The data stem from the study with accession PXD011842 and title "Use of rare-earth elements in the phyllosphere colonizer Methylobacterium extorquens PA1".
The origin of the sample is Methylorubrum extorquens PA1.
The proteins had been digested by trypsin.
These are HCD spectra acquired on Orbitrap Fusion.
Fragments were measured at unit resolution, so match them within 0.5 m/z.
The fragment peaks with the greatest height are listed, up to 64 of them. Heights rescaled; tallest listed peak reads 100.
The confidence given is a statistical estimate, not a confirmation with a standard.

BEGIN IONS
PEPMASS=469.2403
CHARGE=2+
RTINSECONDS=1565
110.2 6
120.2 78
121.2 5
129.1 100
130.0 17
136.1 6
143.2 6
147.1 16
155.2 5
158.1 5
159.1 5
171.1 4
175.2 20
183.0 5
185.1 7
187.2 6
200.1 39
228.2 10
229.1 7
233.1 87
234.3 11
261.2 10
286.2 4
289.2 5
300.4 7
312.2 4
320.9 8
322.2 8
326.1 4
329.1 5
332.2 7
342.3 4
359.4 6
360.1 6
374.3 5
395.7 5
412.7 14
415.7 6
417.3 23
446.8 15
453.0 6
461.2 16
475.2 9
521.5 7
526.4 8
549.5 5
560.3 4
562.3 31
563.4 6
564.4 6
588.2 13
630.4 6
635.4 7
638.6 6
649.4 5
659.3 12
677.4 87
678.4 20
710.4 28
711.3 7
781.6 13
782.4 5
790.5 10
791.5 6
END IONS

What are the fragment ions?
175.2 y1 +R
562.3 y5
677.4 y6 +D
790.5 y7 +L
261.2 b2 +FL
635.4 b6
286.2 y2-NH3
342.3 y3-H2O
659.3 y6-H2O
560.3 b5-H2O
233.1 a2
563.4 y5 iso1
678.4 y6 iso1
791.5 y7 iso1

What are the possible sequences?
FLDTTGQR
Match confidence: almost certain

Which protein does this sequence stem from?
ABC transporter permease (BK022_10795, A0A1S1P7L9), residues 121 to 128 (other genes whose proteins hold it: 1).

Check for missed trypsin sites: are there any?
It has none.

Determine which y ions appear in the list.
y1, y5, y6 and y7.

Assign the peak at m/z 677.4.
Identity of m/z 677.4: y6 - the last 6 residues (DTTGQR), charge 1+.